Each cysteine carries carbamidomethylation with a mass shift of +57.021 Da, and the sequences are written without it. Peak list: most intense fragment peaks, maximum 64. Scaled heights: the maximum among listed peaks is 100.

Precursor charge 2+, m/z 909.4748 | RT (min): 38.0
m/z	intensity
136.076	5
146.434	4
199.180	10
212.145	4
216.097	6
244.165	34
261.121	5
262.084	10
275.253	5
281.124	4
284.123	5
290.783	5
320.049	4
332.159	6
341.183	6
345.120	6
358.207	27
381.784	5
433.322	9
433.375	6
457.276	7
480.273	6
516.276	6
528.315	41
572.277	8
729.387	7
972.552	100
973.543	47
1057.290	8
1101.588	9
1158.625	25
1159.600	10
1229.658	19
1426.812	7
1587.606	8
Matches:
- LLTNM(+15.99)AGEPYAIAVNPK - confident, 99%
Modifications: oxidation on M5 | Calculated monoisotopic mass: 1816.9393 Da | Precursor mass error: -2.3 ppm | Explained intensity: 68% | Protein match: Low-density lipoprotein receptor-related protein 1B (LRP1B, Q9NZR2) | Position in protein: 4021-4037 | Organism: Homo sapiens | Order not fixed by the main ion series: L1-M5, P9-I12, P16-K17
Ions assigned: 136.076 [Imm-Y], 199.180 [a2], 216.097 [internal TN], 244.165 [y2], 261.121 [internal PY], 262.084 [internal NM(+15.99)], 284.123 [internal GEP], 332.159 [internal PYA], 341.183 [y3-NH3], 358.207 [y3], 457.276 [y4], 528.315 [y5], 572.277 [b5-NH3], 972.552 [y9], 1101.588 [y10], 1158.625 [y11], 1229.658 [y12]

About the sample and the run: Origin (species): Homo sapiens. Proteolysis: trypsin. For these spectra the fragmentation method was HCD.